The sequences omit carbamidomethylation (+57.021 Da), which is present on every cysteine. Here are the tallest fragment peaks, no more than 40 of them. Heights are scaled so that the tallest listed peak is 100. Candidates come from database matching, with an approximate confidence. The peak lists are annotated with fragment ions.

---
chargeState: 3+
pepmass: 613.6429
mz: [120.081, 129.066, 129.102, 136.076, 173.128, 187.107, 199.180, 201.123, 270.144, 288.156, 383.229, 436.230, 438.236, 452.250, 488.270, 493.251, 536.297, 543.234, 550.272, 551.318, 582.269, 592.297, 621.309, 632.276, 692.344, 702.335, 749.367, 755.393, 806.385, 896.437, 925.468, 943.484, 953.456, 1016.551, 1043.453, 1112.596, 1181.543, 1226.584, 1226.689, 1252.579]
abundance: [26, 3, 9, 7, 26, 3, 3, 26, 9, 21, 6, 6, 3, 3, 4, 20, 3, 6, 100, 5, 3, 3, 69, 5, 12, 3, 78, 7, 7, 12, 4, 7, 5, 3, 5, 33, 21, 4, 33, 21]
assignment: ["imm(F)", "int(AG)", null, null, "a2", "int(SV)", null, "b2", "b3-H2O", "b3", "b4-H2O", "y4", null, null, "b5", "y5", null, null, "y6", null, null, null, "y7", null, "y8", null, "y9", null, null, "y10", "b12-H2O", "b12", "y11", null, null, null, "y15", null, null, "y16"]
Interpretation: SISISVAGGGGGFGAAGGFGGR
Probability correct: 99%
Elemental formula: C79H123N25O26
Calculated monoisotopic mass: 1837.9071 Da
Mass error: -0.1 ppm
Bonds covered: 13 of 21
Protein: Keratin, type II cytoskeletal 2 epidermal (KRT2, P35908)
Position in protein: 71-92
Organism: Homo sapiens
Observed mass: 1837.907 Da
Order taken from the database: S1-I2, I4-S5, F19-R22

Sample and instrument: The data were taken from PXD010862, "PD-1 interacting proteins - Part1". The sample derives from Mus musculus. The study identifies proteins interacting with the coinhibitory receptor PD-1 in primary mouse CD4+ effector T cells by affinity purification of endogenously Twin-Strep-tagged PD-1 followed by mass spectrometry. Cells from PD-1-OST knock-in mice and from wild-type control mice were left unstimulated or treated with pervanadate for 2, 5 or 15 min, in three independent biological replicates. Sample conditions: material: CD4+ effector T cells; extract: Strep-Tactin affinity purification of PD-1 complexes. Digestion of the proteins employed trypsin. The instrument used was Orbitrap Fusion Lumos. Where isotope peaks gave a fragment's charge, it was converted to its singly charged m/z.